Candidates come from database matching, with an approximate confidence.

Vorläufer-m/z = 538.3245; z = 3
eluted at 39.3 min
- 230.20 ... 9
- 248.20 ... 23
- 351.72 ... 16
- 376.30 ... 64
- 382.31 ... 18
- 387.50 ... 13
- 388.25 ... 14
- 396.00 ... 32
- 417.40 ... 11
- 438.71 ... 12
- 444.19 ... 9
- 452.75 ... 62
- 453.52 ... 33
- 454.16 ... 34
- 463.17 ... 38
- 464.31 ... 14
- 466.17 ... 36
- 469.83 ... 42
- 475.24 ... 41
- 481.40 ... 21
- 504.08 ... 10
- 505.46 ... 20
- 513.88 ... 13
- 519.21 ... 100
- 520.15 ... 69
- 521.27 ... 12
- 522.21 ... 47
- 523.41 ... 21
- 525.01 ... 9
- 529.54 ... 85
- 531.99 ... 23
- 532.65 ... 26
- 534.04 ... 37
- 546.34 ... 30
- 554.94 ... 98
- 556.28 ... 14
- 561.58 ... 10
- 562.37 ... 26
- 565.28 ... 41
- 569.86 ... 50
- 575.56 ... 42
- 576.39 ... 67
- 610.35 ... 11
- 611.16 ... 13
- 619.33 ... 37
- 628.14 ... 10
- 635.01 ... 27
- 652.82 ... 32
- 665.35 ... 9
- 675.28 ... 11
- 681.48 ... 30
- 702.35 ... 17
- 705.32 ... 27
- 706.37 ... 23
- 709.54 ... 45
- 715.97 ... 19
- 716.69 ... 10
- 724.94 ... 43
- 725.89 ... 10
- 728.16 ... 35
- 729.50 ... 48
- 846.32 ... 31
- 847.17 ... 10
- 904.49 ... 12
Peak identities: 376.30 [y1 +K[TMT6plex]] | 475.24 [y2 +V] | 546.34 [y3 +A] | 709.54 [y4 +Y] | 904.49 [b5] | 452.75 [b5++] | 569.86 [b7++ +YA] | 619.33 [b8++ +V] | 610.35 [b3-H2O or b8-H2O++] | 532.65 [prec-H2O+++]
Suggested sequence: [TMT6plex]-RQNYLYAVK[TMT6plex] (99%)
Chemical formula: C69[13C]8H123N17[15N]2O18
Share of listed intensity explained: 20%
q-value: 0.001
From protein: NADH dehydrogenase [ubiquinone] 1 subunit C2 (Ndufc2, Q9CQ54)
Residues the ladder does not order: R1-L5

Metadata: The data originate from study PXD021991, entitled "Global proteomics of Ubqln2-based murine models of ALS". Species listed for the study: Homo sapiens and Mus musculus. Recorded for this sample: material: hippocampus; tmt channels: Ubqln2 knockout and wild type littermates mixed; method: TMT10-plex SPS-MS3, Orbitrap Fusion; fraction: 2. The digesting enzyme was trypsin. Frag. method: CID. Fragment tolerance: 0.5 m/z.